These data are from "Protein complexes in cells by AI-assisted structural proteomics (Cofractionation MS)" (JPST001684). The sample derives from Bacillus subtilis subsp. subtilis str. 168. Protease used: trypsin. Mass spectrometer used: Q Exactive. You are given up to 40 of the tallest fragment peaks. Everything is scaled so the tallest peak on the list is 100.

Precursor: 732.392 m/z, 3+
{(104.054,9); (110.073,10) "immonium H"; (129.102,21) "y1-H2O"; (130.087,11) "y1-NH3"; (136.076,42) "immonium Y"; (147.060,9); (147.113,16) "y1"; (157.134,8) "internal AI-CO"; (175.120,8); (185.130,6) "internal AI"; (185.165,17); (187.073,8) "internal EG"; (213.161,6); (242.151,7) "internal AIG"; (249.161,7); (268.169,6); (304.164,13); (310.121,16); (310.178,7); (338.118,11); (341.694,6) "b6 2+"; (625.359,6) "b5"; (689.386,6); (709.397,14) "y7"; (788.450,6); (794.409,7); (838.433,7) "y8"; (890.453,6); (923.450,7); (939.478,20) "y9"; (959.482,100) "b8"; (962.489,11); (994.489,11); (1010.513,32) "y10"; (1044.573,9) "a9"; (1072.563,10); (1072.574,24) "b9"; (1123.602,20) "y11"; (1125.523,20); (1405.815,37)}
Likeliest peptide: RFHAIGYNILATEGTAGYLK
ID confidence: very likely
Elemental formula: C101H155N27O28 | Explained intensity: 62% | Bonds covered: 9 of 19 | Source protein: Carbamoyl phosphate synthase pyrimidine-specific large chain (pyrAB, P25994) | Taxon: Bacillus subtilis | Measured neutral mass: 2194.154 Da | Residues the ladder does not order: R1-I5, Y7-N8, G14-L19